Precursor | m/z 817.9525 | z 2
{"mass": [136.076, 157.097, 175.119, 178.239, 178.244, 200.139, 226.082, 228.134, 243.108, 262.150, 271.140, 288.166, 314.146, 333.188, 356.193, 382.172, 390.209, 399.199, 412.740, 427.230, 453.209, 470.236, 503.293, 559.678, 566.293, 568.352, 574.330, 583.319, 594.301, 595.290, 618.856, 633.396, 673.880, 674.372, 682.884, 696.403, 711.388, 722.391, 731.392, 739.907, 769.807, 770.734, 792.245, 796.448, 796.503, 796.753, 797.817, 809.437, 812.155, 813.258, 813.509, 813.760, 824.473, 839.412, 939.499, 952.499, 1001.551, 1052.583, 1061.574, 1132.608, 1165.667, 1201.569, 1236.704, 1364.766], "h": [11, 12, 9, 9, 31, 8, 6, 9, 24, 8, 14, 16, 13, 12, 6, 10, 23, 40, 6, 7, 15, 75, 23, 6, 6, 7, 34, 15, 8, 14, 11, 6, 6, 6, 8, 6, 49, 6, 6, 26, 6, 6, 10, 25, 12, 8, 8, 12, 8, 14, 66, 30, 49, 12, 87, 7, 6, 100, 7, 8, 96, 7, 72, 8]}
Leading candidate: (+43.01)-LNQALLDLHALGSAR
Reliability: 0.85
Other contenders: -
Modified residues: carbamylation on the N-terminus
Formula: C70H119N23O22
Calculated mass: 1633.8900 Da
Precursor error: +0.3 ppm
Share of listed intensity explained: 71%
Backbone bonds with an ion: 13 of 14
Protein: Ferritin light chain (FTL, P02792)
Protein's organism: Homo sapiens
Order not shown by the fragments: S13-A14
Fragment ions: b(1) = 157.097; y(1) = 175.119; internal NQ = 243.108; b(2) = 271.140; internal NQA = 314.146; y(3) = 333.188; b(3)-NH3 = 382.172; y(4) = 390.209; b(3) = 399.199; y(8)²⁺ = 412.740; internal NQAL = 427.230; b(4)-NH3 = 453.209; b(4) = 470.236; y(5) = 503.293; b(5)-NH3 = 566.293; y(6) = 574.330; b(5) = 583.319; y(12)²⁺ = 618.856; y(13)-H2O²⁺ = 673.880; y(13)-NH3²⁺ = 674.372; y(13)²⁺ = 682.884; b(6) = 696.403; y(7) = 711.388; y(14)-NH3²⁺ = 731.392; y(14)²⁺ = 739.907; p-NH3²⁺ = 809.437; y(8) = 824.473; y(9) = 939.499; y(10) = 1052.583; b(9) = 1061.574; b(10) = 1132.608; y(11) = 1165.667; y(12) = 1236.704; y(13) = 1364.766

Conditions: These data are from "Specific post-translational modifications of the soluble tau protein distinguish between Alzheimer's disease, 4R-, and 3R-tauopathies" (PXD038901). The material is from Homo sapiens. Recorded for this sample: material: post mortem brain cortex. The protein sample was treated with trypsin for digestion. How were the spectra acquired? On Orbitrap Fusion Lumos, using HCD.